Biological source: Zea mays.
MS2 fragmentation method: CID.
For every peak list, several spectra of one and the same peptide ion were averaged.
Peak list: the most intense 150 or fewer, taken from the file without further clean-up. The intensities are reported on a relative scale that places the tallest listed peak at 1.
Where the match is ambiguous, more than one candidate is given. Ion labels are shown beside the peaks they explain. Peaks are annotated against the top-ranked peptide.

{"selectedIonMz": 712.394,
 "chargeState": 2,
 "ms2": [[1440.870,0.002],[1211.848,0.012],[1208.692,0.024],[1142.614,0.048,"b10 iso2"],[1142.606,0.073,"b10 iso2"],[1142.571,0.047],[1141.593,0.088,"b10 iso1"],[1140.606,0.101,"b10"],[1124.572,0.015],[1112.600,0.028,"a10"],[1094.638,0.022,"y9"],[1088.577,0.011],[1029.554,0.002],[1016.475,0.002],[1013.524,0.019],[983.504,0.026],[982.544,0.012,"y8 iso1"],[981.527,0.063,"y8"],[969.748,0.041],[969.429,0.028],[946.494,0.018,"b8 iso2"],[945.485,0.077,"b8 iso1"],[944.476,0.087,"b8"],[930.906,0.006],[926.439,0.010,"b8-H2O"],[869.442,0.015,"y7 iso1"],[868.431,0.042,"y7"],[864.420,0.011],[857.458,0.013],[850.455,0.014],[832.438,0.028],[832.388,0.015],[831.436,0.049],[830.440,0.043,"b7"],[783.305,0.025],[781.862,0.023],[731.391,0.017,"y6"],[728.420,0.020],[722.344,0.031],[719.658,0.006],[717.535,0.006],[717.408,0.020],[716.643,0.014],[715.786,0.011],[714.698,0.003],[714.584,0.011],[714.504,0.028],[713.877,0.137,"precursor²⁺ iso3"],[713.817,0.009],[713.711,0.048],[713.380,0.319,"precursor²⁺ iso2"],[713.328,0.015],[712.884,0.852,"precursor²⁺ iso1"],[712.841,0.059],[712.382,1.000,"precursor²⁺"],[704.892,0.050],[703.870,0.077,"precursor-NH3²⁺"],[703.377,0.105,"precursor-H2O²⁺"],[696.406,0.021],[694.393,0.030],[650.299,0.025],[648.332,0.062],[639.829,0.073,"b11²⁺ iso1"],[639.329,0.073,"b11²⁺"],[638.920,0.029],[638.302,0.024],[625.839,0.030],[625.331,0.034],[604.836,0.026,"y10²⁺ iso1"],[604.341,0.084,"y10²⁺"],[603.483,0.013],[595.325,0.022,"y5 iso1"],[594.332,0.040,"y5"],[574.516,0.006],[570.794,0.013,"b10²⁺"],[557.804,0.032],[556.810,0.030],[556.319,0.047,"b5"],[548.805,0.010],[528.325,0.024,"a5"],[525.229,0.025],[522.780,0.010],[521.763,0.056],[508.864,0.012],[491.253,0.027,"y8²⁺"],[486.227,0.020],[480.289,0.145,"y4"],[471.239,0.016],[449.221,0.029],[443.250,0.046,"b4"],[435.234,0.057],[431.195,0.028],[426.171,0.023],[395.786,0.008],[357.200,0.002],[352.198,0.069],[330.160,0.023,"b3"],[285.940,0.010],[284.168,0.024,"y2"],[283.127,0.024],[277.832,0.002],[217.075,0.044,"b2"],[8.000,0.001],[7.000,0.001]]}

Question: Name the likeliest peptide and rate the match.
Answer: SELLLHHNPVHK
Probability correct: 99%
Other contenders: none

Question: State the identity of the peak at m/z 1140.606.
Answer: Peak at m/z 1140.606, assigned b10: the first 10 residues (SELLLHHNPV), charge 1+.

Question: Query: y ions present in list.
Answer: y2, y4, y5, y6, y7, y8, y9 and y10.

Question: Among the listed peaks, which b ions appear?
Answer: b2, b3, b4, b5, b7, b8, b10 and b11.